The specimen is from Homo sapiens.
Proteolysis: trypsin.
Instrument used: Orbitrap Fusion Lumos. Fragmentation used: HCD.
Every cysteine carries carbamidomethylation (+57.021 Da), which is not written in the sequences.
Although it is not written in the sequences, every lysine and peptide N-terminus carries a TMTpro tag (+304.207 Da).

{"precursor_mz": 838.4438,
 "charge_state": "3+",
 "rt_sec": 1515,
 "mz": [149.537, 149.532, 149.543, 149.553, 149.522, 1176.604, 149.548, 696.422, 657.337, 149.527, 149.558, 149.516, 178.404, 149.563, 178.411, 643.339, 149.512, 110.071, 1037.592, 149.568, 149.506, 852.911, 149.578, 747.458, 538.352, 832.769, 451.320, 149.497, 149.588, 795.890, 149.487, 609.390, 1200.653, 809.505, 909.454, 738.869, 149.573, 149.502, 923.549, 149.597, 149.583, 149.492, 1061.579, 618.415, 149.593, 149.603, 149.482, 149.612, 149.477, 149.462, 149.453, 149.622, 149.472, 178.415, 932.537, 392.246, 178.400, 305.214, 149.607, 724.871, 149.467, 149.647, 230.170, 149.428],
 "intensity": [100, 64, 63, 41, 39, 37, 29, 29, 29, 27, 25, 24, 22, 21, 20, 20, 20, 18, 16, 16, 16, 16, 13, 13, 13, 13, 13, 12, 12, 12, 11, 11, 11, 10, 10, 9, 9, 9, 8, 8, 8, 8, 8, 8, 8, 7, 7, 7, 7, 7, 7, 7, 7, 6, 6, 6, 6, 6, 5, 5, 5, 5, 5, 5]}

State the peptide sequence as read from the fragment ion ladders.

Precursor m/z = 838.4438, charge = 3+, neutral mass = 2512.310 Da.

We read the y series from the C-terminus, starting from water plus a proton (19.018):
y1 451.320: +432.302 = K(+304.21)
y2 538.352: +87.032 = S
y3 609.390: +71.038 = A
y4 696.422: +87.032 = S
y5 809.505: +113.083 = L/I
y6 923.549: +114.044 = N
y7 1037.592: +114.043 = N
y8 1200.653: +163.061 = Y
From the last y ion up to MH+: 1312.66 = a gap (residues unknown)

b series read N-terminus first; origin at a proton (1.007):
b1 392.246: +391.239 = S with the terminal +304.21
b3 618.415: +226.169 = maybe L/I + L/I
b4 747.458: +129.043 = E
b6 932.537: +185.079 = a gap that could be A + N, or G + Q
b7 1061.579: +129.042 = E
b8 1176.604: +115.025 = D

Given the precursor mass, the b ion at 1176.604 and the y ion at 1200.653 break bonds that are 137.07 apart: H

Together the steps give S{226.169}E{185.079}EDHYNNLSASK, with each open stretch written as its mass. L stands for leucine or isoleucine, which have the same mass.

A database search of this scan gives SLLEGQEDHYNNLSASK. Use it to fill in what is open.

LL weighs 226.168, for the gap of 226.169.
GQ weighs 185.080, for the gap of 185.079.
Its calculated mass is 2512.305 Da, and the precursor gives 2512.310.

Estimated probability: 0.99
Matched peaks:
1176.604: b8
696.422: y4
657.337: b9++
110.071: Imm-H
1037.592: y7
852.911: b12++
747.458: b4
538.352: y2
832.769: parent-NH3+++
451.320: y1
795.890: b11++
609.390: y3
1200.653: y8
809.505: y5
909.454: b13++
738.869: b10++
923.549: y6
1061.579: b7
618.415: b3
932.537: b6
392.246: b1
305.214: tag ion